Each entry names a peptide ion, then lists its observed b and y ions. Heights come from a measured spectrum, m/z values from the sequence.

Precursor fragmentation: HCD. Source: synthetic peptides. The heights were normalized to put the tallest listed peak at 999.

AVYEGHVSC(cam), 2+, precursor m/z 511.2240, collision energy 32
mass_to_charge=171.113; intensity=500; assignment=b2
mass_to_charge=179.048; intensity=340; assignment=y1
mass_to_charge=266.081; intensity=230; assignment=y2
mass_to_charge=334.176; intensity=50; assignment=b3
mass_to_charge=365.149; intensity=90; assignment=y3
mass_to_charge=426.171; intensity=170; assignment=y7^2
mass_to_charge=502.208; intensity=140; assignment=y4
mass_to_charge=559.229; intensity=500; assignment=y5
mass_to_charge=688.272; intensity=460; assignment=y6
mass_to_charge=843.400; intensity=20; assignment=b8
mass_to_charge=851.335; intensity=999; assignment=y7
mass_to_charge=950.404; intensity=50; assignment=y8

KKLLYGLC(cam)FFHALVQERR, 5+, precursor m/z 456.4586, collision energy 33
mass_to_charge=129.102; intensity=360; assignment=b2^2
mass_to_charge=166.114; intensity=160; assignment=y2^2
mass_to_charge=175.119; intensity=420; assignment=y1
mass_to_charge=242.186; intensity=60; assignment=b4^2
mass_to_charge=257.197; intensity=70; assignment=b2
mass_to_charge=294.664; intensity=10; assignment=y4^2
mass_to_charge=323.718; intensity=10; assignment=b5^2
mass_to_charge=331.220; intensity=170; assignment=y2
mass_to_charge=336.861; intensity=230; assignment=y8^3
mass_to_charge=344.198; intensity=60; assignment=y5^2
mass_to_charge=370.281; intensity=100; assignment=b3
mass_to_charge=385.884; intensity=130; assignment=y9^3
mass_to_charge=400.741; intensity=170; assignment=y6^2
mass_to_charge=408.771; intensity=10; assignment=b7^2
mass_to_charge=434.907; intensity=140; assignment=y10^3
mass_to_charge=436.259; intensity=679; assignment=y7^2
mass_to_charge=483.365; intensity=90; assignment=b4
mass_to_charge=488.251; intensity=819; assignment=y11^3
mass_to_charge=504.789; intensity=889; assignment=y8^2
mass_to_charge=525.945; intensity=150; assignment=y12^3
mass_to_charge=544.952; intensity=210; assignment=y13^3
mass_to_charge=578.323; intensity=949; assignment=y9^2
mass_to_charge=588.321; intensity=30; assignment=y4
mass_to_charge=599.307; intensity=40; assignment=y14^3
mass_to_charge=646.429; intensity=20; assignment=b5
mass_to_charge=651.857; intensity=879; assignment=y10^2
mass_to_charge=687.390; intensity=50; assignment=y5
mass_to_charge=703.450; intensity=30; assignment=b6
mass_to_charge=731.872; intensity=999; assignment=y11^2
mass_to_charge=788.414; intensity=50; assignment=y12^2
mass_to_charge=800.474; intensity=30; assignment=y6
mass_to_charge=816.925; intensity=170; assignment=y13^2
mass_to_charge=871.511; intensity=20; assignment=y7
mass_to_charge=898.457; intensity=20; assignment=y14^2

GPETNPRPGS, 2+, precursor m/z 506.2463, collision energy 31
mass_to_charge=155.081; intensity=390; assignment=b2
mass_to_charge=260.124; intensity=140; assignment=y3
mass_to_charge=284.124; intensity=230; assignment=b3
mass_to_charge=385.172; intensity=60; assignment=b4
mass_to_charge=416.225; intensity=60; assignment=y4
mass_to_charge=477.736; intensity=160; assignment=y9^2
mass_to_charge=499.215; intensity=50; assignment=b5
mass_to_charge=513.278; intensity=999; assignment=y5
mass_to_charge=627.321; intensity=380; assignment=y6
mass_to_charge=728.369; intensity=569; assignment=y7
mass_to_charge=752.369; intensity=90; assignment=b7
mass_to_charge=857.411; intensity=330; assignment=y8

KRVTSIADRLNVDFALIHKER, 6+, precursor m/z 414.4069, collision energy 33
mass_to_charge=175.119; intensity=999; assignment=y1
mass_to_charge=228.138; intensity=30; assignment=y5^3
mass_to_charge=265.833; intensity=30; assignment=y6^3
mass_to_charge=285.161; intensity=849; assignment=y4^2
mass_to_charge=286.679; intensity=50; assignment=b5^2
mass_to_charge=304.162; intensity=140; assignment=y2
mass_to_charge=341.703; intensity=380; assignment=y5^2
mass_to_charge=380.900; intensity=40; assignment=b10^3
mass_to_charge=398.245; intensity=470; assignment=y6^2
mass_to_charge=418.914; intensity=500; assignment=b11^3
mass_to_charge=432.257; intensity=440; assignment=y3
mass_to_charge=433.764; intensity=480; assignment=y7^2
mass_to_charge=451.937; intensity=20; assignment=b12^3
mass_to_charge=485.319; intensity=20; assignment=b4
mass_to_charge=490.279; intensity=70; assignment=b13^3
mass_to_charge=507.298; intensity=240; assignment=y8^2
mass_to_charge=514.304; intensity=190; assignment=b9^2
mass_to_charge=564.812; intensity=60; assignment=y9^2
mass_to_charge=569.315; intensity=679; assignment=y4
mass_to_charge=570.846; intensity=120; assignment=b10^2
mass_to_charge=572.352; intensity=130; assignment=b5
mass_to_charge=627.867; intensity=659; assignment=b11^2
mass_to_charge=677.402; intensity=50; assignment=b12^2
mass_to_charge=682.399; intensity=230; assignment=y5
mass_to_charge=685.436; intensity=20; assignment=b6
mass_to_charge=734.915; intensity=270; assignment=b13^2
mass_to_charge=795.484; intensity=70; assignment=y6
mass_to_charge=866.521; intensity=30; assignment=y7
mass_to_charge=871.500; intensity=20; assignment=b8

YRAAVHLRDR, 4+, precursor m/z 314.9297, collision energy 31
mass_to_charge=160.589; intensity=30; assignment=b2^2
mass_to_charge=175.119; intensity=909; assignment=y1
mass_to_charge=196.108; intensity=30; assignment=b3^2
mass_to_charge=223.627; intensity=40; assignment=y3^2
mass_to_charge=232.802; intensity=280; assignment=y5^3
mass_to_charge=265.824; intensity=20; assignment=y6^3
mass_to_charge=280.169; intensity=500; assignment=y4^2
mass_to_charge=290.146; intensity=140; assignment=y2
mass_to_charge=320.172; intensity=380; assignment=b2
mass_to_charge=348.699; intensity=999; assignment=y5^2
mass_to_charge=365.216; intensity=380; assignment=y9^3
mass_to_charge=391.209; intensity=400; assignment=b3
mass_to_charge=398.233; intensity=360; assignment=y6^2
mass_to_charge=433.751; intensity=180; assignment=y7^2
mass_to_charge=462.246; intensity=529; assignment=b4
mass_to_charge=469.270; intensity=140; assignment=y8^2
mass_to_charge=559.331; intensity=50; assignment=y4
mass_to_charge=561.314; intensity=80; assignment=b5

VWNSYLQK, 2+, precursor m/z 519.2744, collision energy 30
mass_to_charge=147.113; intensity=50; assignment=y1
mass_to_charge=275.171; intensity=100; assignment=y2
mass_to_charge=286.155; intensity=260; assignment=b2
mass_to_charge=388.255; intensity=110; assignment=y3
mass_to_charge=400.198; intensity=20; assignment=b3
mass_to_charge=469.740; intensity=40; assignment=y7^2
mass_to_charge=551.319; intensity=70; assignment=y4
mass_to_charge=638.351; intensity=200; assignment=y5
mass_to_charge=752.394; intensity=999; assignment=y6
mass_to_charge=763.377; intensity=20; assignment=b6
mass_to_charge=938.473; intensity=350; assignment=y7

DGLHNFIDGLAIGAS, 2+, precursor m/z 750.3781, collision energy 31
mass_to_charge=106.050; intensity=60; assignment=y1
mass_to_charge=173.056; intensity=30; assignment=b2
mass_to_charge=177.087; intensity=140; assignment=y2
mass_to_charge=234.108; intensity=110; assignment=y3
mass_to_charge=286.140; intensity=30; assignment=b3
mass_to_charge=347.193; intensity=170; assignment=y4
mass_to_charge=418.230; intensity=60; assignment=y5
mass_to_charge=423.199; intensity=60; assignment=b4
mass_to_charge=456.714; intensity=30; assignment=b8^2
mass_to_charge=485.225; intensity=240; assignment=b9^2
mass_to_charge=537.242; intensity=70; assignment=b5
mass_to_charge=541.767; intensity=290; assignment=b10^2
mass_to_charge=577.285; intensity=280; assignment=b11^2
mass_to_charge=633.828; intensity=30; assignment=b12^2
mass_to_charge=662.338; intensity=30; assignment=b13^2
mass_to_charge=684.310; intensity=170; assignment=b6
mass_to_charge=797.394; intensity=200; assignment=b7
mass_to_charge=912.421; intensity=160; assignment=b8
mass_to_charge=969.442; intensity=649; assignment=b9
mass_to_charge=1082.526; intensity=470; assignment=b10
mass_to_charge=1153.564; intensity=999; assignment=b11
mass_to_charge=1266.648; intensity=110; assignment=b12
mass_to_charge=1323.669; intensity=50; assignment=b13